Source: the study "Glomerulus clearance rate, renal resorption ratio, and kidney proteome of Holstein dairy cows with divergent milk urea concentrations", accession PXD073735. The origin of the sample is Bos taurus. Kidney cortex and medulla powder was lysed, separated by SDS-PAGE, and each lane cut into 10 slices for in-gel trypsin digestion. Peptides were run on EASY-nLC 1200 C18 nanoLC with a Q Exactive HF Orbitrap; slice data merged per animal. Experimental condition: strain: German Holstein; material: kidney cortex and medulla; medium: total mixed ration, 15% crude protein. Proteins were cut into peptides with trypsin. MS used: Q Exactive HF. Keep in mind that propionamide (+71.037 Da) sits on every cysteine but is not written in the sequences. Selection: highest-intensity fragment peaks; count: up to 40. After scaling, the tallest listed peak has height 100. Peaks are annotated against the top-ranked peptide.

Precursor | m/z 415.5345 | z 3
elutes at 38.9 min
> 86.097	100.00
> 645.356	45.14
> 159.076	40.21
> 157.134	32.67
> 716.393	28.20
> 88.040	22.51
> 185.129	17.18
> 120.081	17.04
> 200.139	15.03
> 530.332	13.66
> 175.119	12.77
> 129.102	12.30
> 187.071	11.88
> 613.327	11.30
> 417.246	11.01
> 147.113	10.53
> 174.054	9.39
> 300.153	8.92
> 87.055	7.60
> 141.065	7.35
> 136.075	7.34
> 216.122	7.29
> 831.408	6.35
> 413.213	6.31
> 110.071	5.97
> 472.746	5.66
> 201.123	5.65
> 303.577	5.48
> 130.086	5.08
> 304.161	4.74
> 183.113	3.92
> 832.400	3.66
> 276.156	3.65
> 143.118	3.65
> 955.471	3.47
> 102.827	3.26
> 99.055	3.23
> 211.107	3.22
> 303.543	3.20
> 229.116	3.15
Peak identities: 86.097 immonium L/I | 87.055 immonium N | 88.040 a1 | 110.071 immonium H | 129.102 y1-H2O | 130.086 y1-NH3 | 147.113 y1 | 159.076 a2 | 183.113 int. SL-H2O | 187.071 b2 | 201.123 int. SL | 276.156 y2 | 413.213 y3 | 472.746 y7^2 | 613.327 y5 | 831.408 y6
Ranking:
  DANLW(diox)SLHEK [0.75]